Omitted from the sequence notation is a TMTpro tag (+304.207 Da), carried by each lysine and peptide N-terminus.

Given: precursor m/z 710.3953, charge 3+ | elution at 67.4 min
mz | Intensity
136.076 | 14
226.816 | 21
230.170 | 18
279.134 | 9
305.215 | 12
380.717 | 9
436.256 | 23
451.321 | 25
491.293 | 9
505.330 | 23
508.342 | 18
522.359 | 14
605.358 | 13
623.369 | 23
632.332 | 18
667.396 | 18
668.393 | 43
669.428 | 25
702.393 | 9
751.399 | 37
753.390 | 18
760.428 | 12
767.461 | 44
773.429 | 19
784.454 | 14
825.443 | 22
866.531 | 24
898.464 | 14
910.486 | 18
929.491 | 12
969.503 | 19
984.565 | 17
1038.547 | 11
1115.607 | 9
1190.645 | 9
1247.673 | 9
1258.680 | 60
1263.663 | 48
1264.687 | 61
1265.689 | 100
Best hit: TVYVVPQQHAWIVER [confident]
Mods: only the fixed ones
Chemical formula: C93[13C]7H154N24[15N]2O25
Calculated mass: 2128.1754 Da
Mass error: -5.3 ppm
Bonds covered: 8 of 14
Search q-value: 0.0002
Protein: Putative membrane protein with protease subunit (Bd2675, Q6MJU3)
Protein's organism: Bdellovibrio bacteriovorus
Neutral mass: 2128.164 Da
Order not fixed by the main ion series: T1-V2, P6-Q7, W11-R15
What each peak is: {"702.393": "y5", "773.429": "y6", "910.486": "y7", "1038.547": "y8", "1263.663": "y10", "632.332": "y10++", "505.330": "b2", "668.393": "b3", "767.461": "b4", "866.531": "b5", "136.076": "Imm-Y", "305.215": "cleaved tag"}
Probable second peptide in the scan: MTVDFAK, 2+, precursor 710.41. Ions: y1 451.321, y2 522.359, y3 669.428, b4 751.399, y4 784.454, b5 898.464, b6 969.503, y6 984.565

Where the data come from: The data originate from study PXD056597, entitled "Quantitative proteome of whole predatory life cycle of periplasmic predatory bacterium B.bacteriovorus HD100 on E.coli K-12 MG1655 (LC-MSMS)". Species of origin: Bdellovibrio bacteriovorus HD100. Sample details: strain: HD100 and K-12 MG1655; material: cell pellet; genotype: wild type; medium: Ca/HEPES buffer. Digestion: trypsin. Instrument | Orbitrap Fusion Lumos.